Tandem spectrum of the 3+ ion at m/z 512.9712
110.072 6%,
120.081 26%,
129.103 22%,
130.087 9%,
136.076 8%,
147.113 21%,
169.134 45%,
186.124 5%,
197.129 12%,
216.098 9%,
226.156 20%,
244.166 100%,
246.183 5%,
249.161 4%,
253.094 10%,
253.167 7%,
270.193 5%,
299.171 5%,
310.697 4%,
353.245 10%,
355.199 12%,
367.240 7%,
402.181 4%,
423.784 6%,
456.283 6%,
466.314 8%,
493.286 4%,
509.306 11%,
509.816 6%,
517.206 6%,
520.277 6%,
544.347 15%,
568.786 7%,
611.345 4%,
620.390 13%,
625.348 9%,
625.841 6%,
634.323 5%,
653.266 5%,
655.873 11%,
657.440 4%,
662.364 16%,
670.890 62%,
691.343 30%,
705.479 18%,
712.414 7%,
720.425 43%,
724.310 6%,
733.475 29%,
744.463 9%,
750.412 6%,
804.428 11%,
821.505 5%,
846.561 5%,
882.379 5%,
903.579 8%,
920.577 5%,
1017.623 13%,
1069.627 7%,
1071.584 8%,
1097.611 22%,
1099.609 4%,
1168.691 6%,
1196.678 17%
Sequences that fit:
#1 PVLRPGILGNFEPK (prob. 99%)
Mods: none; Formula: C72H117N19O18; Calculated mass: 1535.8824 Da; Error: +6.1 ppm; Cleavages seen: 10 of 13; Residues whose order the peaks leave open: L3-R4, P5-G6, F11-E12
Fragment matches: 120.08 (F immonium), 129.10 (y(1)-H2O+), 130.09 (y(1)-NH3+), 147.11 (y(1)+), 169.13 (a(2)+), 197.13 (b(2)+), 226.16 (y(2)-H2O+), 244.17 (y(2)+), 270.19 (LR internal), 310.70 (b(6)++), 355.20 (y(3)-H2O+), 367.24 (b(7)++), 423.78 (b(8)++), 466.31 (b(4)+), 520.28 (y(4)+), 620.39 (b(6)+), 634.32 (y(5)+), 670.89 (y(12)++), 691.34 (y(6)+), 705.48 (a(7)+), 720.43 (y(13)++), 733.48 (b(7)+), 804.43 (y(7)+), 846.56 (b(8)+), 903.58 (b(9)+), 1017.62 (b(10)+), 1071.58 (y(10)+)

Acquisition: This sample is of Homo sapiens origin. MS/MS fragmentation: HCD.